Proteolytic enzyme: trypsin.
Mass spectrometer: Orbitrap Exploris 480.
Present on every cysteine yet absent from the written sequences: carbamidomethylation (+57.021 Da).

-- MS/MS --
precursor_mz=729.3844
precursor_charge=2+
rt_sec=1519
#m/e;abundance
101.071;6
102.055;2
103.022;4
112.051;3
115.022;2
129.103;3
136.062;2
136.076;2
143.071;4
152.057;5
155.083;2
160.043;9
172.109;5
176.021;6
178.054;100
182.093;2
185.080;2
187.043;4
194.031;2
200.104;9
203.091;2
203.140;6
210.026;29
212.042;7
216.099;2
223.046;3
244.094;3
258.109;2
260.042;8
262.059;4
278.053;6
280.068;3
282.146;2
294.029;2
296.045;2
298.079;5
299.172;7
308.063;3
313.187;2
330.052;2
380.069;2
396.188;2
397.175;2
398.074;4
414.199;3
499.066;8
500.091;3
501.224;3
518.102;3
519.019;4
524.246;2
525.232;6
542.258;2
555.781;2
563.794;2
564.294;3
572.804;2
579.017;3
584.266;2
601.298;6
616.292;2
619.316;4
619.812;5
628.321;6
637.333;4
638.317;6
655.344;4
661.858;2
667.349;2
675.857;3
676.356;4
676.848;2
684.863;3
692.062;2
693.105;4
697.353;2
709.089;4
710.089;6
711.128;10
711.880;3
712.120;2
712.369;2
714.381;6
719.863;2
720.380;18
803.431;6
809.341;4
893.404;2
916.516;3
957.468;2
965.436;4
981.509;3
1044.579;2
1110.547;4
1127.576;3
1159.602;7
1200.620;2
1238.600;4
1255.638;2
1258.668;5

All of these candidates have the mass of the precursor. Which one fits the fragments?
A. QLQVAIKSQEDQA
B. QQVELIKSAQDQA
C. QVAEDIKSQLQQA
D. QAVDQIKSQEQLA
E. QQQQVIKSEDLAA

Selected: D, QAVDQIKSQEQLA. Counting the matched b and y ions gives 1 for A, 1 for B, 3 for C, 16 for D and 1 for E.

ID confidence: near certain, 99%
Identified fragments: 101.071 is a1; 102.055 is imm. E; 172.109 is a2; 182.093 is b2-H2O; 200.104 is b2; 203.140 is y2; 282.146 is b3-NH3; 299.172 is b3; 313.187 is y3-H2O; 396.188 is b4-H2O; 397.175 is b4-NH3; 414.199 is b4; 524.246 is b5-H2O; 525.232 is b5-NH3; 542.258 is b5; 555.781 is b10-NH3 2+; 564.294 is b10 2+; 619.316 is b11-H2O 2+; 619.812 is b11-NH3 2+; 628.321 is b11 2+; 637.333 is b6-H2O; 638.317 is b6-NH3; 655.344 is b6; 675.857 is b12-H2O 2+; 676.356 is b12-NH3 2+; 684.863 is b12 2+; 720.380 is precursor-H2O 2+; 803.431 is y7; 916.516 is y8; 981.509 is b9-NH3; 1044.579 is y9; 1110.547 is b10-NH3; 1127.576 is b10; 1159.602 is y10; 1238.600 is b11-NH3; 1255.638 is b11; 1258.668 is y11